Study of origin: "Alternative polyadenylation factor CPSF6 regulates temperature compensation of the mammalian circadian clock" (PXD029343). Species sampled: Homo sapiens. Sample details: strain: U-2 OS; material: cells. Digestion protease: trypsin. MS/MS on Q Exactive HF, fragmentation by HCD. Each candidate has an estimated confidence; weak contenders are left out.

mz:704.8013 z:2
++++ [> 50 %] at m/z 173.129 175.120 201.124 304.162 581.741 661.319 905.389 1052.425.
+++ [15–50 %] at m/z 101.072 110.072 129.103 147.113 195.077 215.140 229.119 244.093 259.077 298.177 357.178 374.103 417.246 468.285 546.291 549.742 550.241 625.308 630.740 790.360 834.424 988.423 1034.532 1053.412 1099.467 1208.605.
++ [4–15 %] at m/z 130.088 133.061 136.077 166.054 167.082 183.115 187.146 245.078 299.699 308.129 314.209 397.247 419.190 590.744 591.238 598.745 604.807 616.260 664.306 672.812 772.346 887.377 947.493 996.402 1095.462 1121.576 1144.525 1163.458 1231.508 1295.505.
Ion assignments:
175.120: y1 +R
304.162: y2 +E
417.246: y3 +L
546.291: y4 +E
661.319: y5 +D
790.360: y6 +E
905.389: y7 +D
1052.425: y8 +M(ox)
590.744: y9(2+) +Q
1295.505: y10 +D
229.119: b2 +LD
357.178: b3 +Q
772.346: y6-H2O
887.377: y7-H2O
988.423: y8-CH4SO
1163.458: y9-NH3
581.741: y9-H2O(2+)
1231.508: y10-CH4SO
201.124: a2
244.093: int DQ
245.078: int DE
101.072: Imm-Q
Call: LDQM(ox)DEDELER [0.99]
PTMs: oxidation on M4 | Residues whose order the peaks leave open: none